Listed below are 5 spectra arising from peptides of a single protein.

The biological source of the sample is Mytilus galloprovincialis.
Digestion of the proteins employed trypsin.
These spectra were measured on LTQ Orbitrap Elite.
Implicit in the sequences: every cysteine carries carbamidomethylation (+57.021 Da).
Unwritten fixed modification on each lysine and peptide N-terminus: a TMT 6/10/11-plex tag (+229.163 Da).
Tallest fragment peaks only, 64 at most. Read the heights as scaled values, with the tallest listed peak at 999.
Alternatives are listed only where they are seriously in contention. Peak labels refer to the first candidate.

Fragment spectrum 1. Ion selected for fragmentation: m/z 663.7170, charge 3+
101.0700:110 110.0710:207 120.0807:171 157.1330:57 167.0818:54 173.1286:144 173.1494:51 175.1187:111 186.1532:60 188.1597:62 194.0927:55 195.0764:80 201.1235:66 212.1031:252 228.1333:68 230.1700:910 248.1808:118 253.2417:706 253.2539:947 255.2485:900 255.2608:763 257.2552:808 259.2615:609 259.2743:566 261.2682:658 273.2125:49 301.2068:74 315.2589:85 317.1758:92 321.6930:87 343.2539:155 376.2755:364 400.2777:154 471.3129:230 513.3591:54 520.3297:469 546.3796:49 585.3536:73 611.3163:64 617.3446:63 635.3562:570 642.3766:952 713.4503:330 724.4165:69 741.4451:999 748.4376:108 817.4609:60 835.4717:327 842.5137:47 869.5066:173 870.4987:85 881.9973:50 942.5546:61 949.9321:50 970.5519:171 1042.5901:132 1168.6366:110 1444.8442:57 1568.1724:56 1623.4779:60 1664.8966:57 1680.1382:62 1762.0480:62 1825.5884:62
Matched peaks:
y1	376.2755
y3	520.3297
y4	635.3562
y5	748.4376
y6	835.4717
b1	343.2539
b2	471.3129
b3	585.3536
b4	642.3766
b5	741.4451
b6	869.5066
b7	970.5519
y4-H2O	617.3446
y6-H2O	817.4609
b5-NH3	724.4165
a1	315.2589
a5	713.4503
a7	942.5546
imm. Q	101.0700
intact tag	230.1700
Ranking:
- IQNGVQTAISIDGSK 99%

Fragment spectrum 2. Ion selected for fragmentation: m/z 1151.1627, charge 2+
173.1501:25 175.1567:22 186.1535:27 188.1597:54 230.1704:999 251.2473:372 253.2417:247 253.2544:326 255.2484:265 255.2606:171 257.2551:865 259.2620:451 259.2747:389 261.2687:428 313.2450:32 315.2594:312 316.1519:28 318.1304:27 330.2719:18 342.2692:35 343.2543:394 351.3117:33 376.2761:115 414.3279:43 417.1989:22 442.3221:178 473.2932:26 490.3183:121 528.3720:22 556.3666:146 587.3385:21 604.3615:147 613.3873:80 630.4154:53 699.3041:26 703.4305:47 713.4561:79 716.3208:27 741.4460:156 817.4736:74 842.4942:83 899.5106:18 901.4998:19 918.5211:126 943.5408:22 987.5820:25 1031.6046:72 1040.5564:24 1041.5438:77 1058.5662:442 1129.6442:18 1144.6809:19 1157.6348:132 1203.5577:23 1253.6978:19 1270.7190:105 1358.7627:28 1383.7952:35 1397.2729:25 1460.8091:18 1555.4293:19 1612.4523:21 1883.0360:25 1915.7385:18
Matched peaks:
y1	376.2761
y2	490.3183
y3	604.3615
y4	703.4305
y5	817.4736
y6	918.5211
y7	1031.6046
y8	1144.6809
b1	343.2543
b2	442.3221
b3	556.3666
b4	613.3873
b5	741.4460
b6	842.4942
b7	943.5408
b8	1058.5662
b9	1157.6348
b10	1270.7190
b11	1383.7952
y2-NH3	473.2932
y3-NH3	587.3385
y6-NH3	901.4998
b8-H2O	1040.5564
b8-NH3	1041.5438
b10-NH3	1253.6978
a1	315.2594
a2	414.3279
a3	528.3720
a9	1129.6442
int. TDV	316.1519
int. TTD	318.1304
int. TTDV	417.1989
intact tag	230.1704
Ranking:
- IVNGQTTDVILTNVNNK 99%

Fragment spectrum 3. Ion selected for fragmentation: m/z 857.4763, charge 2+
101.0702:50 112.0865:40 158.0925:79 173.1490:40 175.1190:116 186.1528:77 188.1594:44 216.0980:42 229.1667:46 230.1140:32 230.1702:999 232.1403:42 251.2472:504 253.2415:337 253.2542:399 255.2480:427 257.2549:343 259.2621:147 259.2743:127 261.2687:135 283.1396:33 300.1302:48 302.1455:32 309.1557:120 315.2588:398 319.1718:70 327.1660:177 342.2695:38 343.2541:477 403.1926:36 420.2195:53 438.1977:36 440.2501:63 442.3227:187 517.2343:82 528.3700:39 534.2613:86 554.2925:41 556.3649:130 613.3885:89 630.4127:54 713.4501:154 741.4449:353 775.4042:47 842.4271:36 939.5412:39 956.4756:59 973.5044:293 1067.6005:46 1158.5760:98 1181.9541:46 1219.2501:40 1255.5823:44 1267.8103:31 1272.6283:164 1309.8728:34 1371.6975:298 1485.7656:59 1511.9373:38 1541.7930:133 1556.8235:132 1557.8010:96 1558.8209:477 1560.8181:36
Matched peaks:
y1	175.1190
y2	232.1403
y3	319.1718
y4	420.2195
y5	534.2613
y7	775.4042
y9	973.5044
y11	1158.5760
y12	1272.6283
y13	1371.6975
b1	343.2541
b2	442.3227
b3	556.3649
b4	613.3885
b5	741.4449
b7	939.5412
b8	1067.6005
y1-NH3	158.0925
y3-NH3	302.1455
y4-NH3	403.1926
y5-NH3	517.2343
y9-NH3	956.4756
a1	315.2588
a3	528.3700
a5	713.4501
int. GQP	283.1396
int. NGQ	300.1302
int. QPT-H2O	309.1557
int. QPT	327.1660
int. PTQI	440.2501
int. PTQIN	554.2925
imm. Q	101.0702
imm. R-NH3	112.0865
intact tag	230.1702
Ranking:
- IVNGQPTQINTSGR 99%

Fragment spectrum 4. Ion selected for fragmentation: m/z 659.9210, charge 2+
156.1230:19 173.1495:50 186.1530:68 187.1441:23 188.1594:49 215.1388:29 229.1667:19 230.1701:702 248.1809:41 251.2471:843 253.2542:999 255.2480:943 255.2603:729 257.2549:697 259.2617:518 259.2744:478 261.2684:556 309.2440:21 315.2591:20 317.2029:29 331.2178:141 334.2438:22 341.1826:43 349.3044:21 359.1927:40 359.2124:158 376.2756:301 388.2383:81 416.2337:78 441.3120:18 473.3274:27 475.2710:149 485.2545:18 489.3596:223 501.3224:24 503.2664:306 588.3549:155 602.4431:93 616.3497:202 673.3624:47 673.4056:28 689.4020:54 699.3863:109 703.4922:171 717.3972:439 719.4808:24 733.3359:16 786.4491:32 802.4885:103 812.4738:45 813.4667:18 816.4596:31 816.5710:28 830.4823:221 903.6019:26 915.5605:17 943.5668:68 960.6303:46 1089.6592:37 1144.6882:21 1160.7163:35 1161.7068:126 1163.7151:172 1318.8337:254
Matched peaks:
y1	376.2756
y2	489.3596
y3	602.4431
y4	703.4922
y5	816.5710
y6	903.6019
y7	960.6303
b1	359.2124
b2	416.2337
b3	503.2664
b4	616.3497
b5	717.3972
b6	830.4823
b7	943.5668
b3-H2O	485.2545
b5-H2O	699.3863
b6-H2O	812.4738
a1	331.2178
a2	388.2383
a3	475.2710
a4	588.3549
a5	689.4020
a6	802.4885
parent	1318.8337
int. GSIT	359.1927
intact tag	230.1701
Ranking:
- EGSITIIK 99%

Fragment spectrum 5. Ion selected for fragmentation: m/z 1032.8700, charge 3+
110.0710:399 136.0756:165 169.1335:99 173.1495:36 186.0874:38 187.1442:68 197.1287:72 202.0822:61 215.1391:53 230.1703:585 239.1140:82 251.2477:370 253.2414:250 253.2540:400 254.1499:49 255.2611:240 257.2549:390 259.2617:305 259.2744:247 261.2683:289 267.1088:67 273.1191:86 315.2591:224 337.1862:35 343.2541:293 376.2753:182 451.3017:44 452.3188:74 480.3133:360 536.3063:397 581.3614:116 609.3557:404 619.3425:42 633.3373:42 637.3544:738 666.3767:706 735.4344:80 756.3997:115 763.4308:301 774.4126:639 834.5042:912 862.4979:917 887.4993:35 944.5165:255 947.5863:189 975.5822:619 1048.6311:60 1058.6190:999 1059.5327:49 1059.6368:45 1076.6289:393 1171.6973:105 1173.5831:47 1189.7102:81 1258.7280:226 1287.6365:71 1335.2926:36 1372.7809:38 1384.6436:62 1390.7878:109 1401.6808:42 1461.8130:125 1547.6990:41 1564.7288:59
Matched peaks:
y1	376.2753
y2	536.3063
y3	637.3544
y4	774.4126
y5	887.4993
y6	944.5165
y8	1173.5831
y9	1287.6365
y10	1401.6808
y11	1564.7288
b1	343.2541
b2	480.3133
b3	609.3557
b4	666.3767
b5	763.4308
b6	862.4979
b7	975.5822
b8	1076.6289
b9	1189.7102
b11	1390.7878
b12	1461.8130
y3-H2O	619.3425
y4-H2O	756.3997
y10-NH3	1384.6436
y11-NH3	1547.6990
b8-H2O	1058.6190
b9-H2O	1171.6973
b10-H2O	1258.7280
b11-H2O	1372.7809
a1	315.2591
a2	452.3188
a3	581.3614
a5	735.4344
a6	834.5042
a7	947.5863
a8	1048.6311
int. PV-CO	169.1335
int. NA	186.0874
int. LT-CO	187.1442
int. PV	197.1287
int. SN	202.0822
int. LT	215.1391
int. HT	239.1140
int. GPV	254.1499
int. HE	267.1088
int. SNA	273.1191
imm. H	110.0710
imm. Y	136.0756
intact tag	230.1703
Ranking:
- IHEGPVLTISNAAYNNNDGLHTCK 99%

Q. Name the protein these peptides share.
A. Hemicentin (MGAL_10B047027, A0A8B6FU41).